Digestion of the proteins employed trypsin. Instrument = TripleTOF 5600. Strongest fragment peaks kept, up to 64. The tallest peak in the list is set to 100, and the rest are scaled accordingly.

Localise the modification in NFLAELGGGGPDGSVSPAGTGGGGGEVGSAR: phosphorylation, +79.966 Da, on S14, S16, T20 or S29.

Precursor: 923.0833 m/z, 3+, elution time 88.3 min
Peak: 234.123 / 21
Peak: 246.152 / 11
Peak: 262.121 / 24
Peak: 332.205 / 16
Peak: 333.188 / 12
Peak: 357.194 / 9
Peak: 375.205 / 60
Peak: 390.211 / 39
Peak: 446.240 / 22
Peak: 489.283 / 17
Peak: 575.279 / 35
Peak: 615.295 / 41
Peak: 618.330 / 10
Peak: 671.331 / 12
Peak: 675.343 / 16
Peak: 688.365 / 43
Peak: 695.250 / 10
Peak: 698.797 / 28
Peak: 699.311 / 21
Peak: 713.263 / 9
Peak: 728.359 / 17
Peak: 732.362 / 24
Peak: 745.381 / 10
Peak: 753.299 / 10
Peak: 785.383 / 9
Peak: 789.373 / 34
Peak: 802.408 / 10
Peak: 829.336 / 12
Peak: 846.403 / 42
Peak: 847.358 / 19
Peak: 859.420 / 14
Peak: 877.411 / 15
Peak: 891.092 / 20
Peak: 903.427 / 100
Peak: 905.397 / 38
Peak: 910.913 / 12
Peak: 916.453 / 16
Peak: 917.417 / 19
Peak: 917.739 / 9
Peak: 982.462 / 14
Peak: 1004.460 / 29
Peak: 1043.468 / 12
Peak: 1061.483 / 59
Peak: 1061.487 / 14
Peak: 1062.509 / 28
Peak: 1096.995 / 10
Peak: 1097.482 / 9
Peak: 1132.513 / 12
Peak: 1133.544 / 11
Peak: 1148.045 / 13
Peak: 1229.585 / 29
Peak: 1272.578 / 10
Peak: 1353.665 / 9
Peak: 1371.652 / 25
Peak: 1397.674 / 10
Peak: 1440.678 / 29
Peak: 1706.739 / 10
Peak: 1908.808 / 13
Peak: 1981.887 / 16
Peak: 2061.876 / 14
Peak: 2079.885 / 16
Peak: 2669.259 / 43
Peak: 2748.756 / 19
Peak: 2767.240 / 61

The signal assigned to y16++ at 698.797, b14 at 1272.578 and b15 at 1371.652 is compatible with S16 and not with S14. For y15++ at 615.295, y12 at 1004.460 and y15 at 1229.585, S16 gives a match and placement on T20 gives none. The ion evidence from y15++ at 615.295, y10 at 846.403 and y11 at 903.427 matches a modified S16 and not a modification on S29. The peptide is NFLAELGGGGPDGSVS(+79.97)PAGTGGGGGEVGSAR, with the modification on S16.

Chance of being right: 99%
Identified fragments: a2 = 234.123; y2 = 246.152; b2 = 262.121; y3 = 333.188; b3-H2O = 357.194; b3 = 375.205; y4 = 390.211; b4 = 446.240; y5 = 489.283; b5 = 575.279; y15++ = 615.295; y6 = 618.330; b6-NH3 = 671.331; y7 = 675.343; b6 = 688.365; y16++ = 698.797; b7-NH3 = 728.359; y8 = 732.362; b7 = 745.381; b8-NH3 = 785.383; y9 = 789.373; b8 = 802.408; y10 = 846.403; b9 = 859.420; y21-H3PO4++ = 877.411; y11 = 903.427; b10 = 916.453; precursor-NH3+++ = 917.417; y12 = 1004.460; y13-H2O = 1043.468; y13 = 1061.487; y26++ = 1096.995; y14 = 1132.513; y28-H3PO4++ = 1148.045; y15 = 1229.585; b14 = 1272.578; b15-H2O = 1353.665; b15 = 1371.652; y17-H3PO4 = 1397.674; b16-H3PO4 = 1440.678; b18 = 1706.739; y22 = 1908.808; y25-H3PO4 = 1981.887; y25-H2O = 2061.876; y25 = 2079.885; precursor = 2767.240